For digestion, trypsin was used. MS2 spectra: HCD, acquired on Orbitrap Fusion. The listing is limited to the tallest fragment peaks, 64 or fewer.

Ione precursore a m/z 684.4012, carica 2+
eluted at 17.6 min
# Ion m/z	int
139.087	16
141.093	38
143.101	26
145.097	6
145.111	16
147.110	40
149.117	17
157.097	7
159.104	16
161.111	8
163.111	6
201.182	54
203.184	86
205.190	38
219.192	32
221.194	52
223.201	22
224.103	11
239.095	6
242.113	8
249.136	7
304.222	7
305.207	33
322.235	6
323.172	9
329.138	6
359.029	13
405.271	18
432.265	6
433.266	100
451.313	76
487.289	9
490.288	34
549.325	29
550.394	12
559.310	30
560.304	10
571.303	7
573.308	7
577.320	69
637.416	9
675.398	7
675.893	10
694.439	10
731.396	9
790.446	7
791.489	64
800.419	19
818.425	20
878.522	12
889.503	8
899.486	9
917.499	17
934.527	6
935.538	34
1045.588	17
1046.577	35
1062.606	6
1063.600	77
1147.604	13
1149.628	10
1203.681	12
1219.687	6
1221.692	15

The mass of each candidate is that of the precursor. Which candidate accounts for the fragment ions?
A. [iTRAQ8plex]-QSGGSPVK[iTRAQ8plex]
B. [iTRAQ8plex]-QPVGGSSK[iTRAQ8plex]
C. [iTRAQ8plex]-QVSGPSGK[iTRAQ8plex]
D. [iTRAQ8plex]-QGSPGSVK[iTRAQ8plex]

Choice D ([iTRAQ8plex]-QGSPGSVK[iTRAQ8plex]). Matched fragment ions of the b and y series: 8 for A, 4 for B, 4 for C and 13 for D.

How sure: very strong, 99%
Labelled peaks:
int. GSP-H2O: 224.10
int. GSP: 242.11
a(1): 405.27
b(1): 433.27
y(1): 451.31
b(2): 490.29
a(3): 549.33
y(2): 550.39
b(3)-H2O: 559.31
b(3)-NH3: 560.30
b(3): 577.32
y(3): 637.42
precursor-H2O++: 675.40
precursor-NH3++: 675.89
y(4): 694.44
b(5): 731.40
y(5): 791.49
b(6)-H2O: 800.42
b(6): 818.43
y(6): 878.52
a(7): 889.50
b(7)-H2O: 899.49
b(7): 917.50
y(7): 935.54